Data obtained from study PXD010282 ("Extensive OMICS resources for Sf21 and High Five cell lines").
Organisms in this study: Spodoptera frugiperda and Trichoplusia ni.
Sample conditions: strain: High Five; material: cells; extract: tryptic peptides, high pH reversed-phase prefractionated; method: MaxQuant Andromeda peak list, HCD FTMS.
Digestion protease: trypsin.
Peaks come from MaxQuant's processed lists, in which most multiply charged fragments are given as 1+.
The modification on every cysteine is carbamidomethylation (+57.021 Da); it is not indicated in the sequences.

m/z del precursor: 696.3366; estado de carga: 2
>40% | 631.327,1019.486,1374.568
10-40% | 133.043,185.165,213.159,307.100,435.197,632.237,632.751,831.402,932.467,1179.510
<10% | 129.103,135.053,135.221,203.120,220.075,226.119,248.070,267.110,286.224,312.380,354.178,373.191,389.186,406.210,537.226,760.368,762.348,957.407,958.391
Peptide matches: {"VLCSTAEPQQMK": "firm"}
PTMs: only the fixed ones
Calculated monoisotopic mass: 1390.6585 Da
Precursor error: +0.1 ppm
Matched intensity: 63%
Bond coverage: 7 of 11
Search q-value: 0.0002
Protein: Pericentriolar material 1 protein C-terminal domain-containing protein (LOC113508391, A0A7E5X459)
Measured neutral mass: 1390.659 Da
Order not shown by the fragments: V1-L2, P8-Q9, Q10-K12
Explained peaks: 129.103 y1-18 | 133.043 imm. C(cam) | 185.165 a2 | 213.159 b2 | 220.075 CS-28 internal | 226.119 PQ internal | 248.070 CS internal | 354.178 PQQ internal | 373.191 b3 | 389.186 y3-17 | 406.210 y3 | 631.327 y5 | 760.368 y6 | 831.402 y7 | 932.467 y8 | 1019.486 y9 | 1179.510 y10